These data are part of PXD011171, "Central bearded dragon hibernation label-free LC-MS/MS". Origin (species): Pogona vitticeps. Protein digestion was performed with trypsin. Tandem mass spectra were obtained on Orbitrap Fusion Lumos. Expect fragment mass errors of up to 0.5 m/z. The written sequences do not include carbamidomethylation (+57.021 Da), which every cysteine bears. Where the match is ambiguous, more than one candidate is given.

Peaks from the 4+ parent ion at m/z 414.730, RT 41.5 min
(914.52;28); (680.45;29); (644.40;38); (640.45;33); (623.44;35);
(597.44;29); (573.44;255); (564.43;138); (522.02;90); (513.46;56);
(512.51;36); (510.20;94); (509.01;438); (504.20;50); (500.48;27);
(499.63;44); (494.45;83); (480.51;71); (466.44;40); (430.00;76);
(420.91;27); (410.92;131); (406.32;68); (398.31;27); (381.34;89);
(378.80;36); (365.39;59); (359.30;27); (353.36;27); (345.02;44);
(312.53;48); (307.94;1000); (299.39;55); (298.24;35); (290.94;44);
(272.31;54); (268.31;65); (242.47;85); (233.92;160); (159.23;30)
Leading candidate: KRLIEGTEDWRPR
Assignment confidence: 0.99
Molecular formula: C72H118N24O21
Calculated mass: 1654.8903 Da
Backbone bonds with an ion: 8 of 12
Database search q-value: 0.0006
Protein: PDZ and LIM domain protein 7 (PDLIM7, A0ABM5FKV2)
Protein positions: 208-220
Protein's organism: Pogona vitticeps
Ions assigned: y4^2 at 307.94; y8^2 at 509.01; y9^2 at 573.44; y9-H2O^2 at 564.43; b9^2 at 522.02; b3-NH3 at 381.34; b4-NH3 at 494.45; y6^2 at 430.00; y7^2 at 480.51; y5^2 at 365.39; y2 at 272.31; b5-NH3 at 623.44; b5 at 640.45; W immonium at 159.23; b6-NH3 at 680.45; b3 at 398.31